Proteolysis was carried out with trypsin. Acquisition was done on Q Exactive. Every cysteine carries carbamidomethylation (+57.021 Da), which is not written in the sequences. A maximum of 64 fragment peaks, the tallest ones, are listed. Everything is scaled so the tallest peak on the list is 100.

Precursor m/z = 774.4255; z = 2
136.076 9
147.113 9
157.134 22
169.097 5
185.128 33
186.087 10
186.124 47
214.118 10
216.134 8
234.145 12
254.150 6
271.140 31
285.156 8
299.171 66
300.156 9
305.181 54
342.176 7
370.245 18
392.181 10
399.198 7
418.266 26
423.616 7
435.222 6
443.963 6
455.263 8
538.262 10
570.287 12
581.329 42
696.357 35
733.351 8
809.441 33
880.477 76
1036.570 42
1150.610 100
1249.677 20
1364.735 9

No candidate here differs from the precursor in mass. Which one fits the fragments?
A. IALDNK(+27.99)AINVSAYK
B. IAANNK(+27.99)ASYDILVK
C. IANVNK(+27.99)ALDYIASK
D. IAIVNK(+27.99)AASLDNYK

Candidate C.

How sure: good, 90%
Annotated peaks: {"147.113": "y1", "234.145": "y2", "305.181": "y3", "418.266": "y4", "581.329": "y5", "696.357": "y6", "809.441": "y7", "880.477": "y8", "1036.570": "y9", "1150.610": "y10", "1249.677": "y11", "185.128": "b2", "299.171": "b3", "216.134": "y2-H2O", "157.134": "a2", "186.087": "AN internal", "186.124": "NV-CO internal", "214.118": "NV internal", "271.140": "NK(+27.99) internal", "285.156": "ANV internal", "300.156": "ALD internal", "342.176": "NK(+27.99)A internal", "392.181": "LDY internal", "399.198": "ANVN internal", "435.222": "YIAS internal", "455.263": "NK(+27.99)AL internal", "136.076": "imm. Y"}